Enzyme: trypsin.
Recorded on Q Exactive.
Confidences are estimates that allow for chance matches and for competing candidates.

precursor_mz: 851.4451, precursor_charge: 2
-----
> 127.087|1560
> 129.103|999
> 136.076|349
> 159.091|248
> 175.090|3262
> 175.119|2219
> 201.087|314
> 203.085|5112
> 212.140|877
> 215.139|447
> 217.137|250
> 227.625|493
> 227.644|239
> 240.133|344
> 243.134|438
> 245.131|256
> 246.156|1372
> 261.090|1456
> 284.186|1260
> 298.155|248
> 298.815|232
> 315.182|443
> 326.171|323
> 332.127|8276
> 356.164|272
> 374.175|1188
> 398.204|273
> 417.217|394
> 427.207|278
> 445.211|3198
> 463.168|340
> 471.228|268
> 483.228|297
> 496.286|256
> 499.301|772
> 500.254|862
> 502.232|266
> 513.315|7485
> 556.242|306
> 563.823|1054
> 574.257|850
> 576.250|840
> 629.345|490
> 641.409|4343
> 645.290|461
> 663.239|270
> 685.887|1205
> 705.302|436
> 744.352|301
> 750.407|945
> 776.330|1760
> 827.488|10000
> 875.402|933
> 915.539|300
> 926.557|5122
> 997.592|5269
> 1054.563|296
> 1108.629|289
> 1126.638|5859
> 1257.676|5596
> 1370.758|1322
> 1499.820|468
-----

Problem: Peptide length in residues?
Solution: 15 amino acid residues.

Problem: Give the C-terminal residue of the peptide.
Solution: Arginine, R.

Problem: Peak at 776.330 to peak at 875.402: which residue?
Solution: Subtraction gives 99.072, which matches the residue mass of valine (V) (99.068).

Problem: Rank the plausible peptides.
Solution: AMELMEAVWKPAVAR (confidence 0.99)

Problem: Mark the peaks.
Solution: 175.119 is y1, 246.156 is y2, 513.315 is y5, 641.409 is y6, 827.488 is y7, 926.557 is y8, 997.592 is y9, 499.301 is y9++, 1126.638 is y10, 563.823 is y10++, 1257.676 is y11, 629.345 is y11++, 1370.758 is y12, 685.887 is y12++, 750.407 is y13++, 203.085 is b2, 332.127 is b3, 445.211 is b4, 576.250 is b5, 705.302 is b6, 776.330 is b7, 875.402 is b8, 496.286 is y5-NH3, 1108.629 is y10-H2O, 175.090 is a2, 417.217 is a4, 201.087 is internal-EA, 215.139 is internal-EL-CO, 217.137 is internal-LM-CO, 243.134 is internal-EL, 245.131 is internal-LM, 261.090 is internal-ME, 315.182 is internal-WK, 356.164 is internal-MEL-H2O, 374.175 is internal-MEL, 159.091 is imm. W

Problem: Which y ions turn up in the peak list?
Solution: y1, y2, y5, y6, y7, y8, y9, y10, y11, y12 and y13.

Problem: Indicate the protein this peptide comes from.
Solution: Peptidyl-dipeptidase Dcp (dcp, Q1DA16), residues 341 to 355.

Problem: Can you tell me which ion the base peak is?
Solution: The ion y7 accounts for m/z 827.488: the last 7 residues (WKPAVAR), charge 1+.